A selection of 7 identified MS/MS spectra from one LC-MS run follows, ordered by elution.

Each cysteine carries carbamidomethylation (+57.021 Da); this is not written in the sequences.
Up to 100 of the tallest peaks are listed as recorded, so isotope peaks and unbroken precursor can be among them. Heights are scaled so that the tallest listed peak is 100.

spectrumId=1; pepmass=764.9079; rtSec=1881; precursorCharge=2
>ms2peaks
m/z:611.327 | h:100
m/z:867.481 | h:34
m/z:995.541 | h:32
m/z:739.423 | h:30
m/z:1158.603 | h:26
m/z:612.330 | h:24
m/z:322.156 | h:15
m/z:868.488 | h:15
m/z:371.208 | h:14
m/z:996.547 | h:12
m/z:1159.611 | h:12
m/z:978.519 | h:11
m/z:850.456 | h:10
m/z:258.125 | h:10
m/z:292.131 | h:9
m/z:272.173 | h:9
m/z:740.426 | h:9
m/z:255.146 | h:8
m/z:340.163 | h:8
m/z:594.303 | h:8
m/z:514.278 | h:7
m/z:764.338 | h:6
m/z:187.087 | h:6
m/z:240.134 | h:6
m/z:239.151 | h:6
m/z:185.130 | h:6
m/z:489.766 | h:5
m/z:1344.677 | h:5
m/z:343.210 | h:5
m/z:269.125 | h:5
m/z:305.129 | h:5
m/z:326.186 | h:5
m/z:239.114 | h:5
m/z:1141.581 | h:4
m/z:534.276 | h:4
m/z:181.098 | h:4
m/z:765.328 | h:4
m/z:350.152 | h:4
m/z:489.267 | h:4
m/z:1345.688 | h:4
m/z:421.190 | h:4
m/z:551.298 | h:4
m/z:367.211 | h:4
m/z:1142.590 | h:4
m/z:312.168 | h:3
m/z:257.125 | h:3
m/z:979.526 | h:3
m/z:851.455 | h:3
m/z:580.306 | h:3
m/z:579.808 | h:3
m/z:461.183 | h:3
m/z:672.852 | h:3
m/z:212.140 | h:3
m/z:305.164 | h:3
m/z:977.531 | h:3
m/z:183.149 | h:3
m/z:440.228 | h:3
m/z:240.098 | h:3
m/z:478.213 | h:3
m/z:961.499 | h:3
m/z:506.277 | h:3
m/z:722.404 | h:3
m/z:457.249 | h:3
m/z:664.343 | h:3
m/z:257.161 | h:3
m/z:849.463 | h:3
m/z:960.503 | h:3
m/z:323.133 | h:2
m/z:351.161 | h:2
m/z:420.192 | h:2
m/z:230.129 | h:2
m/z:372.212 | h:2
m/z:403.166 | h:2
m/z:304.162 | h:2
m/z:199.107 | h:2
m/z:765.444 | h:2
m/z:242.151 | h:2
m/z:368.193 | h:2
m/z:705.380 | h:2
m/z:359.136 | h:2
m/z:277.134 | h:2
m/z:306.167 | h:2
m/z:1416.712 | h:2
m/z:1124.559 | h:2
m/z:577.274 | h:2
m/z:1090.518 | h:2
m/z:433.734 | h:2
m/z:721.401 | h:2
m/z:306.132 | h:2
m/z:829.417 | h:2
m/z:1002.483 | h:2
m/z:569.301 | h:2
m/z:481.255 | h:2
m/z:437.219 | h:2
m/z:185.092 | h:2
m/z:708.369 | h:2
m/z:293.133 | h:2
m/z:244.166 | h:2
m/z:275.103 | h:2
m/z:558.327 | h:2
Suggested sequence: LAWYQQKPGNAPR
Assignment confidence: 99%
Fragment annotation:
185.130 b2
230.129 int AW-CO
255.146 y2-NH3
257.125 int QQ
257.161 int QK
258.125 int AW
269.125 int PGN
272.173 y2
292.131 int YQ
293.133 int YQ iso1
322.156 int WY-CO
326.186 y3-NH3
340.163 int PGNA
343.210 y3
350.152 int WY
371.208 b3
372.212 b3 iso1
421.190 int AWY
437.219 int PGNAP
440.228 y4-NH3
457.249 y4
478.213 int WYQ
489.766 y9-NH3^2
506.277 a4
514.278 y5
534.276 b4
579.808 y10^2
580.306 y10^2 iso1
594.303 y6-NH3
611.327 y6
612.330 y6 iso1
672.852 y11^2
708.369 y12^2
722.404 y7-NH3
739.423 y7
740.426 y7 iso1
850.456 y8-NH3
851.455 y8-NH3 iso1
867.481 y8
868.488 y8 iso1
978.519 y9-NH3
979.526 y9-NH3 iso1
995.541 y9
996.547 y9 iso1
1141.581 y10-NH3
1142.590 y10-NH3 iso1
1158.603 y10
1159.611 y10 iso1
1344.677 y11
1345.688 y11 iso1

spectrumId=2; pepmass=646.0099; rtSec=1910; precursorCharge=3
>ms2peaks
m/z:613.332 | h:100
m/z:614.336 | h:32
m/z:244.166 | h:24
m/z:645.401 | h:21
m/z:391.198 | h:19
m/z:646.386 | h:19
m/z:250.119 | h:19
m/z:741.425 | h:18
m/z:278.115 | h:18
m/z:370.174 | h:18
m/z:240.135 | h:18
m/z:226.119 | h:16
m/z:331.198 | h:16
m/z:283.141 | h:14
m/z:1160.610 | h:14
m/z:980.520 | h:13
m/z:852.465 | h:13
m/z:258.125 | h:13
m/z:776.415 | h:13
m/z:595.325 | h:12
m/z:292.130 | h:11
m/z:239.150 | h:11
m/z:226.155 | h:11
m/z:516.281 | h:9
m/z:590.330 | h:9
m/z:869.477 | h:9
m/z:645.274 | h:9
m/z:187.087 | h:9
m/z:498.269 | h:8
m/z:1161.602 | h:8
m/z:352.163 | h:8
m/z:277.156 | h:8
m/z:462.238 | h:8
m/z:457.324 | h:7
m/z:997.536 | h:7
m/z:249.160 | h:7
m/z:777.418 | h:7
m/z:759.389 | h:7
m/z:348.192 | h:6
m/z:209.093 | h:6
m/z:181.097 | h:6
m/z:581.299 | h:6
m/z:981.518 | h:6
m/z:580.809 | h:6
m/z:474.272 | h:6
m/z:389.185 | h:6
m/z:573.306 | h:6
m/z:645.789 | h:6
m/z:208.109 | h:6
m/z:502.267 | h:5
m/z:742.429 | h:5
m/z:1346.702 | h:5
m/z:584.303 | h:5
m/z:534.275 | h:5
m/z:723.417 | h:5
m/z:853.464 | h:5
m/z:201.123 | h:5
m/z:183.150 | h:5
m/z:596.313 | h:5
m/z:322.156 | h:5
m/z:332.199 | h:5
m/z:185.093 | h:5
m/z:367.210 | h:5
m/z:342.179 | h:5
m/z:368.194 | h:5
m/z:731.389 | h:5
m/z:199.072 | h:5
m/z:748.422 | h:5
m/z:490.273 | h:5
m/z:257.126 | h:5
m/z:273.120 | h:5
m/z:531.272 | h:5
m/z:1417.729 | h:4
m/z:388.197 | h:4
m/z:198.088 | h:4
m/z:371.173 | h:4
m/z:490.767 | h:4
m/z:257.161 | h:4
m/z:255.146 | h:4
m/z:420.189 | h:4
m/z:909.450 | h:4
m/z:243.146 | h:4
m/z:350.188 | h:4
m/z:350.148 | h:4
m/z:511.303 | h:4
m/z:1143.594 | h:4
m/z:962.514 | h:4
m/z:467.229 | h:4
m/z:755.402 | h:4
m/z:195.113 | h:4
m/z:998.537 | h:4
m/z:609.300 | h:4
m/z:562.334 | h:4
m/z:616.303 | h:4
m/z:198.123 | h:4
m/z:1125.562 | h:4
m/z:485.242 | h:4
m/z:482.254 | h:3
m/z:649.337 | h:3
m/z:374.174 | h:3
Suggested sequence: KNYLAWYQQKPGQSPK
Assignment confidence: 99%
Fragment annotation:
185.093 int SP
226.119 b2-NH3
226.155 y2-H2O
243.146 b2
244.166 y2
249.160 int YL-CO
250.119 int NY-CO
257.126 int QQ
257.161 int QK
258.125 int AW
273.120 int GQS
277.156 int YL
278.115 int NY
283.141 int PGQ
292.130 int YQ
322.156 int WY-CO
331.198 y3
332.199 y3 iso1
348.192 int YLA
350.148 int WY
370.174 int PGQS
388.197 b3-H2O
389.185 b3-NH3
391.198 int NYL
420.189 int YQQ
462.238 int NYLA
467.229 int PGQSP
490.273 y9-H2O^2
490.767 y9-NH3^2
498.269 y5-H2O
502.267 b4-NH3
516.281 y5
534.275 b8^2
562.334 a5
573.306 b5-NH3
580.809 y10^2
590.330 b5
595.325 y6-H2O
596.313 y6-NH3
613.332 y6
614.336 y6 iso1
723.417 y7-H2O
741.425 y7
742.429 y7 iso1
759.389 b6-NH3
776.415 b6
777.418 b6 iso1
852.465 y8-NH3
853.464 y8-NH3 iso1
869.477 y8
980.520 y9-NH3
981.518 y9-NH3 iso1
997.536 y9
998.537 y9 iso1
1143.594 y10-NH3
1160.610 y10
1346.702 y11
1417.729 y12

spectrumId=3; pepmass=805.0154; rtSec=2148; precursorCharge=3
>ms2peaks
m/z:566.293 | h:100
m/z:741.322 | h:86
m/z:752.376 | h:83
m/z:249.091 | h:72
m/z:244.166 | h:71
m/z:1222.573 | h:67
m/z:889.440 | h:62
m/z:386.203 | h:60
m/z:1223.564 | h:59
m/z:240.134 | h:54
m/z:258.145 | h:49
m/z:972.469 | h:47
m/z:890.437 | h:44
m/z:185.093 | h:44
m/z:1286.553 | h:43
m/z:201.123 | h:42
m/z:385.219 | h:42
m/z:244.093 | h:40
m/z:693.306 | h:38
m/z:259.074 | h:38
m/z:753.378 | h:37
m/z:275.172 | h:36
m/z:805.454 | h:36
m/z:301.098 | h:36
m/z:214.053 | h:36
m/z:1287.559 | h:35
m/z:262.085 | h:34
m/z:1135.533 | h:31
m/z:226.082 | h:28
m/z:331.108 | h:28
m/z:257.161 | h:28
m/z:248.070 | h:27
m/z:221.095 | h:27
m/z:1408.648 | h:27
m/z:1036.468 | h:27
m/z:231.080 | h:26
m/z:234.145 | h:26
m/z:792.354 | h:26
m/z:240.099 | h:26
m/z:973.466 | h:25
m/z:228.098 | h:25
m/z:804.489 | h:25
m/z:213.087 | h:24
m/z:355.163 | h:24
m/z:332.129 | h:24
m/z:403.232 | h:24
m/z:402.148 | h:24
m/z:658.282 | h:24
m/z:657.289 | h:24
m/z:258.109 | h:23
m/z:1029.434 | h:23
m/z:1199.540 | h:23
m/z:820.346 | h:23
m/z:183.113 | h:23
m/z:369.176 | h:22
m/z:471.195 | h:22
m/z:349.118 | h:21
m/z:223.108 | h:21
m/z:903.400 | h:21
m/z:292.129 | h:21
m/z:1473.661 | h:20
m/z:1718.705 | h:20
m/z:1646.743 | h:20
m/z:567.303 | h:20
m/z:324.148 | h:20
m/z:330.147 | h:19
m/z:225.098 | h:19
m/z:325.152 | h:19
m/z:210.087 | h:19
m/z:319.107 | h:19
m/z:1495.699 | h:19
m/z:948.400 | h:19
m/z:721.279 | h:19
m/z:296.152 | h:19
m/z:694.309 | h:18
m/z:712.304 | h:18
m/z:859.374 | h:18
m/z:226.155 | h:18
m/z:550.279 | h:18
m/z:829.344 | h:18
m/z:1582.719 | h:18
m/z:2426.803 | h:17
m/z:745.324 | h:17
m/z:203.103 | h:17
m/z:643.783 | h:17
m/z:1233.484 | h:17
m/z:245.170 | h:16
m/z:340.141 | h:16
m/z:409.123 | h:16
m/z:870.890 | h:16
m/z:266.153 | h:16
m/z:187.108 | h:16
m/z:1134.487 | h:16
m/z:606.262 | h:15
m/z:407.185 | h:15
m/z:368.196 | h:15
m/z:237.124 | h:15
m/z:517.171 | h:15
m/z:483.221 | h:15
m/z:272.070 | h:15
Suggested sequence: VTM[Oxidation]TCSASSSVSYM[Oxidation]HWYQQK
Assignment confidence: 99%
Fragment annotation:
183.113 b2-H2O
201.123 b2
257.161 y2-H2O
258.145 y2-NH3
275.172 y2
301.098 int CSA-H2O
319.107 int CSA
330.147 b3-H2O
331.108 int TCS-H2O
349.118 int TCS
385.219 y3-H2O
386.203 y3-NH3
403.232 y3
409.123 int M[Oxidation]TC
566.293 y4
643.783 y9^2
693.306 y10^2
752.376 y5
753.378 y5 iso1
859.374 y14^2
889.440 y6
890.437 y6 iso1
972.469 y7-CH4SO
973.466 y7-CH4SO iso1
1036.468 y7
1135.533 y8-CH4SO
1199.540 y8
1222.573 y9-CH4SO
1286.553 y9
1287.559 y9 iso1
1495.699 y12-CH4SO
1582.719 y13-CH4SO
1646.743 y13

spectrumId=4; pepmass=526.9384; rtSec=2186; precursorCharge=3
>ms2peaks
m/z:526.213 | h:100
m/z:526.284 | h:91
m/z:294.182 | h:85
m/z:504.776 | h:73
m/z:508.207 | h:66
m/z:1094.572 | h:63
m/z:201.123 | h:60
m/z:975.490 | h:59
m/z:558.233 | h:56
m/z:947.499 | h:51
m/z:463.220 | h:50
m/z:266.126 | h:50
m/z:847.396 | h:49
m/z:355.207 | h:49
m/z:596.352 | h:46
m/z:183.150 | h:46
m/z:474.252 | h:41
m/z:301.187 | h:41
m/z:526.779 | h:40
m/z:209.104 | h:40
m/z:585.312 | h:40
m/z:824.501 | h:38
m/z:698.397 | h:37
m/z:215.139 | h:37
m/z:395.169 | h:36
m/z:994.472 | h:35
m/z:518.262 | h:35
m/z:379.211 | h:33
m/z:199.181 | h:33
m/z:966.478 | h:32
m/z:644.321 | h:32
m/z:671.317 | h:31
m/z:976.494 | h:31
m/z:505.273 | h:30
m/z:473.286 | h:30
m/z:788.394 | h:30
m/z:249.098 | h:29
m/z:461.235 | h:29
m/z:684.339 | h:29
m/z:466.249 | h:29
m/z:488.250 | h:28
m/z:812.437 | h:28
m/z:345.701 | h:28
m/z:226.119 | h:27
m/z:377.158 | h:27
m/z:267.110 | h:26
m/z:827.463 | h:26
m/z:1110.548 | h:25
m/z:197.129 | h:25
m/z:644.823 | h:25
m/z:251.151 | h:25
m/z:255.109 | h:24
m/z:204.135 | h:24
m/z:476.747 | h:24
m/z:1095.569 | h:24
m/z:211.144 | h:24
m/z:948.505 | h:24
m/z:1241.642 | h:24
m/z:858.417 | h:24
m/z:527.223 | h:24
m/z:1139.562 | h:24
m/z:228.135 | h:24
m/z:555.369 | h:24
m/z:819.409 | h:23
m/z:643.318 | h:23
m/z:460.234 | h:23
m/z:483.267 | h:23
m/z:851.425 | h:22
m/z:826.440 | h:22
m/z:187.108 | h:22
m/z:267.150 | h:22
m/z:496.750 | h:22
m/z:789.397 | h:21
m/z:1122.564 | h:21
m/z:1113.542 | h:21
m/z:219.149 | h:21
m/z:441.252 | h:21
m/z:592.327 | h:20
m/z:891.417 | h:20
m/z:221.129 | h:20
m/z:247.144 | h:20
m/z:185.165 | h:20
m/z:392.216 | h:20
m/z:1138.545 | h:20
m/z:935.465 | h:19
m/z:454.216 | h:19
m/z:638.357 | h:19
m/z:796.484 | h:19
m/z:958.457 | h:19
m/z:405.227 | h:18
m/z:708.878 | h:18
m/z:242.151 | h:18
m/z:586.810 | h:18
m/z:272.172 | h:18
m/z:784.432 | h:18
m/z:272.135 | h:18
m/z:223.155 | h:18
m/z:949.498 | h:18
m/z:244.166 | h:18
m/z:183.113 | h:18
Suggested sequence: YKDRPESVYFFK
Assignment confidence: 90%
Fragment annotation:
221.129 y3^2
294.182 y2
441.252 y3
460.234 y7^2
488.250 b8^2
586.810 y9^2
643.318 b10^2
644.321 y10^2
644.823 y10^2 iso1
858.417 b7-H2O
947.499 a8
948.505 a8 iso1
958.457 b8-NH3
975.490 b8
976.494 b8 iso1
1138.545 b9

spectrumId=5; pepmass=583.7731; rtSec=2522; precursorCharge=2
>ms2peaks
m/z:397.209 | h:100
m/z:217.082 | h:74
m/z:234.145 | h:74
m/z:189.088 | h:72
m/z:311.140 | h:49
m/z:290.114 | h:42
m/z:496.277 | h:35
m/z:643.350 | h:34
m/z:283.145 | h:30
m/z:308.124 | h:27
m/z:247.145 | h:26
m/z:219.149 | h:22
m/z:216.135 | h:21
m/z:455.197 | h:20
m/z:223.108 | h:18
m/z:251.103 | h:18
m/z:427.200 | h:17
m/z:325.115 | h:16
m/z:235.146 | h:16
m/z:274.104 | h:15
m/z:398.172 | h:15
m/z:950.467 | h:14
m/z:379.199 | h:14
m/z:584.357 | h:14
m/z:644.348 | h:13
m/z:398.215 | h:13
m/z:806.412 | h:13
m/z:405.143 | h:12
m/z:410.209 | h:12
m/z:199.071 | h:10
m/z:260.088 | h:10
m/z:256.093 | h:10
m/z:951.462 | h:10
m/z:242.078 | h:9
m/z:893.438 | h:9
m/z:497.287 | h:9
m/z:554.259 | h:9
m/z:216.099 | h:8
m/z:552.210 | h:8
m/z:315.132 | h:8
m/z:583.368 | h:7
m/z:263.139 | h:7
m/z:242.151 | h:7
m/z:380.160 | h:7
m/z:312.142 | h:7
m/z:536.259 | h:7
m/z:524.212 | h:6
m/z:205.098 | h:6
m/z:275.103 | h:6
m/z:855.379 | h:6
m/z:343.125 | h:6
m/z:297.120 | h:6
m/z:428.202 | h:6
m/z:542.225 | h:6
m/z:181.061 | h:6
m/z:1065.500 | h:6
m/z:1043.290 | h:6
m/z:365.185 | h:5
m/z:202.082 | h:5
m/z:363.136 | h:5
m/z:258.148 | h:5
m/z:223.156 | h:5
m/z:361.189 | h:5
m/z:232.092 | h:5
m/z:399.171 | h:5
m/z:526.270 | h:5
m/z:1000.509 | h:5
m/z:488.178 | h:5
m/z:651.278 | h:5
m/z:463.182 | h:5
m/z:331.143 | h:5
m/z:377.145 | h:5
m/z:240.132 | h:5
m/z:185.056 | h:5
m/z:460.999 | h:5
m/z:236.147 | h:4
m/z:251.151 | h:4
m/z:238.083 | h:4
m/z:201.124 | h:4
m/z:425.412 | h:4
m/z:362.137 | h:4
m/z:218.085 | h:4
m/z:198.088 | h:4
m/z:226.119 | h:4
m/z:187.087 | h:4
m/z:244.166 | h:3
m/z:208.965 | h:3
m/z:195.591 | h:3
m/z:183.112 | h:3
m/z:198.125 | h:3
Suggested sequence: ESGSPAQEFSK
Assignment confidence: 90%
Fragment annotation:
189.088 a2
199.071 b2-H2O
216.135 y2-H2O
217.082 b2
218.085 b2 iso1
232.092 int SGS
234.145 y2
235.146 y2 iso1
236.147 y2 iso2
256.093 b3-H2O
274.104 b3
343.125 b4-H2O
806.412 y7
893.438 y8
950.467 y9

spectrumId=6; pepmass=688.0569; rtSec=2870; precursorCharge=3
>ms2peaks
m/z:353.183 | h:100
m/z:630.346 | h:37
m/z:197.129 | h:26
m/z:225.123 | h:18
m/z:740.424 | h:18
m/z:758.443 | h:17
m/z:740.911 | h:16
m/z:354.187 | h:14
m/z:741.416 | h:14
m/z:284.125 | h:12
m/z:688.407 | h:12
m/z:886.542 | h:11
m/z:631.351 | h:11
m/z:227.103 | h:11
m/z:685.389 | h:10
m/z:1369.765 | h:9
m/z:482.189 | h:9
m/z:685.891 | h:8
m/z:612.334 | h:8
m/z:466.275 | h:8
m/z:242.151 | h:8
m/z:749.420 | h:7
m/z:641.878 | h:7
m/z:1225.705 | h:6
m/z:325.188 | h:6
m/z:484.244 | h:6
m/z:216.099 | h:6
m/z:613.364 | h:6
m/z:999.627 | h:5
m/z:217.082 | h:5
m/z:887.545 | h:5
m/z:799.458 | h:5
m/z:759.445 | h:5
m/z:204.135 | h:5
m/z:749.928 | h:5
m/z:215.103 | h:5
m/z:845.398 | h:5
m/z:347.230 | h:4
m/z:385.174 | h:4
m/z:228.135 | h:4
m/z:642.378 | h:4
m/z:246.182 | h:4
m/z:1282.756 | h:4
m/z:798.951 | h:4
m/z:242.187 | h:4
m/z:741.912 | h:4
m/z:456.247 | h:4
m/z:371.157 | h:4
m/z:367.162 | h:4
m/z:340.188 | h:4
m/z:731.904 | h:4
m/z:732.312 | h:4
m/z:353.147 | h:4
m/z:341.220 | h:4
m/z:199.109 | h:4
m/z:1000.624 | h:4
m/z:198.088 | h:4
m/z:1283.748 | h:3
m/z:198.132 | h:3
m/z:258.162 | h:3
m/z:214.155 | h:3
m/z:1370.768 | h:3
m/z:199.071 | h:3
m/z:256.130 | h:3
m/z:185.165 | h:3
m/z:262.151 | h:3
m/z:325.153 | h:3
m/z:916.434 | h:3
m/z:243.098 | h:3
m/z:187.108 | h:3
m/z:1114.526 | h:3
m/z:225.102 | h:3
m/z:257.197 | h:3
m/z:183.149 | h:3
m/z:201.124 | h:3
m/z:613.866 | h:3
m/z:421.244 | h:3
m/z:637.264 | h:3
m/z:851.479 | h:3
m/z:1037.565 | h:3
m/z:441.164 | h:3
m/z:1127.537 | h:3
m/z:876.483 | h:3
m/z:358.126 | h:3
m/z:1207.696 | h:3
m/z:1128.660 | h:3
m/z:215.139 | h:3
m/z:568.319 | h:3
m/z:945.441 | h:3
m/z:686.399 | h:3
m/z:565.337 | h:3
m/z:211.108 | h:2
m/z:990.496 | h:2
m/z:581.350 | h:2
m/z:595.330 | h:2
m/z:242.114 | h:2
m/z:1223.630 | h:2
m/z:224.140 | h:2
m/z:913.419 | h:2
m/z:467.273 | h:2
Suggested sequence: [Gln->pyro-Glu]-QIQLVQSGPELKKPGETVK
Assignment confidence: 99%
Fragment annotation:
197.129 a2
198.088 int QS-H2O
198.132 a2 iso1
199.109 int PE-CO
201.124 int TV
214.155 int IQ-CO
216.099 int QS
225.123 b2
227.103 int PE
228.135 int VQ
242.114 int SGP
242.151 int IQ
242.187 int LK
246.182 y2
257.197 int KK
284.125 int GPE
325.188 a3
340.188 int PEL
341.220 int QLV
347.230 y3
353.183 b3
354.187 b3 iso1
371.157 int SGPE
385.174 int PGET
466.275 b4
484.244 int PGETV
565.337 b5
612.334 y6-H2O
613.364 y11^2
613.866 y11^2 iso1
630.346 y6
631.351 y6 iso1
641.878 y12^2
642.378 y12^2 iso1
685.389 y13^2
685.891 y13^2 iso1
686.399 y13^2 iso2
740.424 y7-H2O
740.911 y14-NH3^2
741.416 y14-NH3^2 iso1
741.912 y14-NH3^2 iso2
749.420 y14^2
749.928 y14^2 iso1
758.443 y7
759.445 y7 iso1
798.951 y15^2
799.458 y15^2 iso1
886.542 y8
887.545 y8 iso1
999.627 y9
1000.624 y9 iso1
1128.660 y10
1207.696 y11-H2O
1225.705 y11
1282.756 y12
1369.765 y13
1370.768 y13 iso1

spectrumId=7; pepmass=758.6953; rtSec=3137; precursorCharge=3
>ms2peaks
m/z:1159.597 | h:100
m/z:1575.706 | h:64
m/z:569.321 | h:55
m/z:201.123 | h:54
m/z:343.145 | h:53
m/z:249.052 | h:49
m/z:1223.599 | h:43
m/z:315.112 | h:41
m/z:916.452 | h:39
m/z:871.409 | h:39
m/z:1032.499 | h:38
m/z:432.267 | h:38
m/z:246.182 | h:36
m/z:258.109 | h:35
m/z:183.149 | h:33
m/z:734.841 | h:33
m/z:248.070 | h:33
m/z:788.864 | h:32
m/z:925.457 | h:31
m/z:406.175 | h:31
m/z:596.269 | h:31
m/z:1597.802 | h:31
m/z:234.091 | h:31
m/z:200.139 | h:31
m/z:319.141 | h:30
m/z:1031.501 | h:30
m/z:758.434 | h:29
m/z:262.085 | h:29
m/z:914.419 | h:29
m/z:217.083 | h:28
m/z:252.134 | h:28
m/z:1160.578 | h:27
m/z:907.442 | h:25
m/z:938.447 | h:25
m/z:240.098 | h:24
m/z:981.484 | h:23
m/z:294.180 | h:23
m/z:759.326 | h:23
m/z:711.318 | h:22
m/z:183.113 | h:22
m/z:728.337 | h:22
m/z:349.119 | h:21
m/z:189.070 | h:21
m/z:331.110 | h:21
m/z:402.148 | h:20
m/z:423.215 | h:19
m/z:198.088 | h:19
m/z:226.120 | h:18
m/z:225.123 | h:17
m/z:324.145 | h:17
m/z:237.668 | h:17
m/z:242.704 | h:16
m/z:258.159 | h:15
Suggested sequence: LSCTASGFNIKDTYM[Oxidation]HWVK
Assignment confidence: 90%
Fragment annotation:
183.113 b2-H2O
201.123 b2
246.182 y2
319.141 int GFN
331.110 int SCT-H2O
343.145 b3-H2O
349.119 int SCT
406.175 int SGFN
423.215 int HWV
432.267 y3
569.321 y4
871.409 y14^2
1031.501 y8-CH4SO
1032.499 y8-CH4SO iso1
1159.597 y9-CH4SO
1223.599 y9
1597.802 y12

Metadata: The proteins were cleaved with trypsin. Instrument: Q Exactive, HCD.